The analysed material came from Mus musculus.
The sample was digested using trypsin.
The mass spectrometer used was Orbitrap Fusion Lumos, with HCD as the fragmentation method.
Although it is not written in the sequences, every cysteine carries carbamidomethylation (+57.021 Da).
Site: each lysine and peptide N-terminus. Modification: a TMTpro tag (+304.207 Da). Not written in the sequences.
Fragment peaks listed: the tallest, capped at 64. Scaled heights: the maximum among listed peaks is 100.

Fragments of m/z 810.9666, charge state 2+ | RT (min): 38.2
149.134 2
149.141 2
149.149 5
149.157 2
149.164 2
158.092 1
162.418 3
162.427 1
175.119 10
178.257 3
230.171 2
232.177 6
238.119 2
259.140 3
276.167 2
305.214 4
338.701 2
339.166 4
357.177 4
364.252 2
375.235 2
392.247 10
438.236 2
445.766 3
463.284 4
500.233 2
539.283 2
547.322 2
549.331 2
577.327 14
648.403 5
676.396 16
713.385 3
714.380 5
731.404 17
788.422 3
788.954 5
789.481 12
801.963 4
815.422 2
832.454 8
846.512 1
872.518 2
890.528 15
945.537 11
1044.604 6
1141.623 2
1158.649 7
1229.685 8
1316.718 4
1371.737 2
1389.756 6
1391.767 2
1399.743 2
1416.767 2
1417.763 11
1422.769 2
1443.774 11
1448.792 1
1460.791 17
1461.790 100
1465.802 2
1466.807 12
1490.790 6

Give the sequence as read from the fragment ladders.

With a charge of 2+, the precursor at m/z 810.9666 amounts to 1619.919 Da as a neutral molecule.

Starting from water plus a proton (19.018), the y series reads from the C-terminus:
y1 175.119: +156.101 = R
y2 276.167: +101.048 = T
y3 375.235: +99.068 = V
y5 547.322: +172.087 = a gap, perhaps A + T
y7 731.404: +184.082 = a gap, perhaps P + S
y8 832.454: +101.050 = T
y9 945.537: +113.083 = L/I
y10 1044.604: +99.067 = V
y11 1158.649: +114.045 = N
y12 1229.685: +71.036 = A
What remains between the final y ion and the whole peptide (MH+)? 391.24 = S with the terminal +304.21

b ions in order from the N-terminus, measured from a proton (1.007):
b1 392.247: +391.240 = S with the terminal +304.21
b2 463.284: +71.037 = A
b3 577.327: +114.043 = N
b4 676.396: +99.069 = V
b5 789.481: +113.085 = L/I
b6 890.528: +101.047 = T

Together the steps give SANVLT[184.082 Da][172.087 Da]VTR, with each open stretch written as its mass. L stands for leucine or isoleucine, which have the same mass.

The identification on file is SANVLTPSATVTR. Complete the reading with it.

PS accounts for the 184.082 gap (calc. 184.085).
AT accounts for the 172.087 gap (calc. 172.085).
The peptide's calculated mass is 1619.917 Da.

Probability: 0.99
Fragment ions: 158.09 -> y1-NH3 | 175.12 -> y1 | 259.14 -> y2-NH3 | 276.17 -> y2 | 305.21 -> whole tag | 357.18 -> internal TPSA | 364.25 -> a1 | 375.24 -> y3 | 392.25 -> b1 | 463.28 -> b2 | 547.32 -> y5 | 549.33 -> a3 | 577.33 -> b3 | 648.40 -> a4 | 676.40 -> b4 | 714.38 -> y7-NH3 | 731.40 -> y7 | 789.48 -> b5 | 801.96 -> precursor-H2O++ | 815.42 -> y8-NH3 | 832.45 -> y8 | 872.52 -> b6-H2O | 890.53 -> b6 | 945.54 -> y9 | 1044.60 -> y10 | 1141.62 -> y11-NH3 | 1158.65 -> y11 | 1229.69 -> y12